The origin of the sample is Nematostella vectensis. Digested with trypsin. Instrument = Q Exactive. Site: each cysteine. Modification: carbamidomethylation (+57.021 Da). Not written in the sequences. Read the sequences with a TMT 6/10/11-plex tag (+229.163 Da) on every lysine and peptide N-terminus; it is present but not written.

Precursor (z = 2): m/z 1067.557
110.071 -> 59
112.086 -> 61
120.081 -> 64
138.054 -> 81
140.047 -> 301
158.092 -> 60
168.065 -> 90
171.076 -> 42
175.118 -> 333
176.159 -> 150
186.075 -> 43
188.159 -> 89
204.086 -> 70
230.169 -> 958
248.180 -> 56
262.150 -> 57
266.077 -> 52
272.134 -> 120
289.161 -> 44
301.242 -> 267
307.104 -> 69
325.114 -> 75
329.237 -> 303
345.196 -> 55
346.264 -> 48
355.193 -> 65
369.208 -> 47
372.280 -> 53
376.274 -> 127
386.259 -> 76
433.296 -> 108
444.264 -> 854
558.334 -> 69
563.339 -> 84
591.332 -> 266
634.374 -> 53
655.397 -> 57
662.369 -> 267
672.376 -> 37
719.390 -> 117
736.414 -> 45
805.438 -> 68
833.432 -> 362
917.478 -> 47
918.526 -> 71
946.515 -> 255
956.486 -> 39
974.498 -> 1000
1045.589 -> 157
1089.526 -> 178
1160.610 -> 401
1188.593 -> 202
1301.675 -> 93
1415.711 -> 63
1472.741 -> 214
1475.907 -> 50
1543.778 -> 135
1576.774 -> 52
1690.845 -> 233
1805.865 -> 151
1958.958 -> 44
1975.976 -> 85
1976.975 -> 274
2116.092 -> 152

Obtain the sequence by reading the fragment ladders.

Charge 2+ and m/z 1067.557 put the neutral mass of the precursor at 2133.099 Da.

y series, reading in from the C-terminus, initial value water plus a proton (19.018):
y1 175.118: +156.100 = R
y2 289.161: +114.043 = N
y 558.334: +269.173 = tentatively L/I + R, order unknown
y 672.376: +114.042 = N
y 917.478: +245.102 = tentatively M + N, order unknown
y 974.498: +57.020 = G
y 1089.526: +115.028 = D
y 1188.593: +99.067 = V
y 1301.675: +113.082 = L/I
y 1415.711: +114.036 = N
y 1472.741: +57.030 = G
y 1543.778: +71.037 = A
y 1690.845: +147.067 = F
y 1805.865: +115.020 = D
From the last y ion to the whole peptide (MH+): 328.24 = V with the terminal +229.16

b-ion series, N-terminus onward, starting at 1.007 (a proton):
b1 329.237: +328.230 = V with the terminal +229.16
b2 444.264: +115.027 = D
b3 591.332: +147.068 = F
b4 662.369: +71.037 = A
b5 719.390: +57.021 = G
b6 833.432: +114.042 = N
b7 946.515: +113.083 = L/I
b8 1045.589: +99.074 = V
b9 1160.610: +115.021 = D
b 1576.774: +416.164 = a gap of unknown composition

Combined: VDFAGNLVDG[245.102]N[269.173]NR. These steps give only the mass of each gap. Mass does not tell L from I, so L stands for either.

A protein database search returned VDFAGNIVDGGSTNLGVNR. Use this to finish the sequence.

245.102: GST, 245.101 by calculation
269.173: LGV, 269.174 by calculation
The whole peptide comes to 2133.102 Da, against 2133.099 measured.

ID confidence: near certain
Identified fragments: 112.086 imm. R-NH3; 120.081 imm. F; 158.092 y1-NH3; 175.118 y1; 230.169 tag ion; 272.134 y2-NH3; 289.161 y2; 301.242 a1; 329.237 b1; 444.264 b2; 558.334 y5; 563.339 a3; 591.332 b3; 634.374 a4; 662.369 b4; 672.376 y6; 719.390 b5; 805.438 a6; 833.432 b6; 917.478 y9; 918.526 a7; 946.515 b7; 956.486 y10-H2O; 974.498 y10; 1045.589 b8; 1089.526 y11; 1160.610 b9; 1188.593 y12; 1301.675 y13; 1415.711 y14; 1472.741 y15; 1543.778 y16; 1576.774 b14; 1690.845 y17; 1805.865 y18